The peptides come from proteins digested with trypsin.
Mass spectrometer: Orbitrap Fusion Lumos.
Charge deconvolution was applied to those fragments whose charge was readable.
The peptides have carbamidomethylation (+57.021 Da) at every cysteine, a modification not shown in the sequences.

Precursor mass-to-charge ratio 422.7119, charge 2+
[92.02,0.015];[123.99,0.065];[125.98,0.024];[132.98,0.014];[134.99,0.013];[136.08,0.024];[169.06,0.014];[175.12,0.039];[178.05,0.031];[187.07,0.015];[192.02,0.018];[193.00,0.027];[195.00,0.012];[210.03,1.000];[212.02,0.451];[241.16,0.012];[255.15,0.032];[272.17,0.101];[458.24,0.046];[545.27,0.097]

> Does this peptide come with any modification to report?
Modifications to report: none.

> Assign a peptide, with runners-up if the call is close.
#1 EGLSGEPR 99%

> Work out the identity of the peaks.
- y1+ +R, 175.12
- y2+ +P, 272.17
- y4+ +GE, 458.24
- y5+ +S, 545.27
- b2+ +EG, 187.07
- y2-NH3+, 255.15
- b2-H2O+, 169.06

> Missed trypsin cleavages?
Missed cleavages: none.

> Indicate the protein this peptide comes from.
MKI67 FHA domain-interacting nucleolar phosphoprotein (Nifk, Q91VE6), residues 216 to 223.

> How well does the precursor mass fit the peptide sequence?
The computed m/z is 422.7116; the error is therefore +0.7 ppm.